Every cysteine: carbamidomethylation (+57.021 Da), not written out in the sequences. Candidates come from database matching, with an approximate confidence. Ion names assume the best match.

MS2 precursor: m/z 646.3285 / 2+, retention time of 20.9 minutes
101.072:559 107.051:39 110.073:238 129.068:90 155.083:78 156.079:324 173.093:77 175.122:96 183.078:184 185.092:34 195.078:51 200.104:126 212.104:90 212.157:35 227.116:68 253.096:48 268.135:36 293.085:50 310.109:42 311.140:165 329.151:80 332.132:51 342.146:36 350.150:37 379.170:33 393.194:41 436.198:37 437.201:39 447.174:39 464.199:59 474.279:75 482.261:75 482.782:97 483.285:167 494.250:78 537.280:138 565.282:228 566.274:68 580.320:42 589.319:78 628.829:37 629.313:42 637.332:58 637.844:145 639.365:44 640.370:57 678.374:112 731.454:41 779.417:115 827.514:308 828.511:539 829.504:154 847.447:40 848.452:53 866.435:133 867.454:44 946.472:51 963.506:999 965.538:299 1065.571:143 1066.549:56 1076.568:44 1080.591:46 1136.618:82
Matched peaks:
- y1 +R, 175.122
- y3 +SM, 393.194
- y4 +T, 494.250
- y5 +A, 565.282
- y6 +I, 678.374
- y7 +T, 779.417
- y8 +S, 866.435
- y9 +P, 963.506
- y9^2+, 482.261
- b3 +EAQ, 329.151
- y8-H2O, 848.452
- y9-NH3, 946.472
- y10-H2O^2+, 537.280
- b2-H2O, 183.078
- b3-H2O, 311.140
- a2, 173.093
- precursor-H2O^2+, 637.332
- immonium Q, 101.072
Call: EAQPSTIATSMR
Confidence: 99%
Formula: C52H90N16O20S
Calculated mass: 1290.6238 Da
Error: +14.4 ppm
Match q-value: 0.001
Termini: one end was not made by the enzyme

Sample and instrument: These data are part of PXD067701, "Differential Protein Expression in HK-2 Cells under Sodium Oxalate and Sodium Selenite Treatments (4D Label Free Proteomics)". Taxon: Homo sapiens. The sample: strain: HK-2; material: cells. Protease: trypsin. Data were collected with HCD fragmentation on Q Exactive.